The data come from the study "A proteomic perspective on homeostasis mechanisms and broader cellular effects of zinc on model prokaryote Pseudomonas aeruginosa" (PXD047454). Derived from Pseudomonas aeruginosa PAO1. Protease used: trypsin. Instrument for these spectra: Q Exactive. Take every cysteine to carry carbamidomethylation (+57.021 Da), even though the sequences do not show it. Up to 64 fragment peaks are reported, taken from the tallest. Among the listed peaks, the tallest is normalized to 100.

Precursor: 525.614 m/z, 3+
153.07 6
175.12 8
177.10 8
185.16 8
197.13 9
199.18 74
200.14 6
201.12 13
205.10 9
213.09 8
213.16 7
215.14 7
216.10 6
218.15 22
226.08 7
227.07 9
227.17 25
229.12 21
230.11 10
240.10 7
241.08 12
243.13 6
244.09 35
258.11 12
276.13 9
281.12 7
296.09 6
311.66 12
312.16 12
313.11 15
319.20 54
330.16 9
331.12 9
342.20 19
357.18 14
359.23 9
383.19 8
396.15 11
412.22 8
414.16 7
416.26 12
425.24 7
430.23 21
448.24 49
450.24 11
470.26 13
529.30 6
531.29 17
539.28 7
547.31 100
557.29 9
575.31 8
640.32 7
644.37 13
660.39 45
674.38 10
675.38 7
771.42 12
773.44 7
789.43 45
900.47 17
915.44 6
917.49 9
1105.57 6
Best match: LIDQSTQEIVETAK
Confidence in the match: very strong, 99%
Other possibilities: none
Modifications: none
Molecular formula: C67H115N17O26
Backbone bonds with an ion: 11 of 13
Organism: Pseudomonas aeruginosa
Measured neutral mass: 1573.820 Da
Annotated peaks: y5 (547.31); a2 (199.18); y3 (319.20); y4 (448.24); y7 (789.43); y6 (660.39); int. DQ (244.09); b2 (227.17); y2 (218.15); y4-H2O (430.23); int. ID (229.12); b3 (342.20); y8-NH3 (900.47); int. DQS-H2O (313.11); int. IDQ (357.18); b4 (470.26); y2-NH3 (201.12); int. VET-H2O (312.16); int. QE (258.11); y7-H2O (771.42); y8-H2O 2+ (450.24); int. TQ (230.11); y8 (917.49); int. VET (330.16); int. DQS (331.12); b5 (557.29); int. IV-CO (185.16); int. EI-CO (215.14); int. IV (213.16); int. QE-H2O (240.10); b5-H2O (539.28); int. EI (243.13); y5-H2O (529.30); y10 (1105.57); int. QS (216.10); b8 (915.44); y2-H2O (200.14)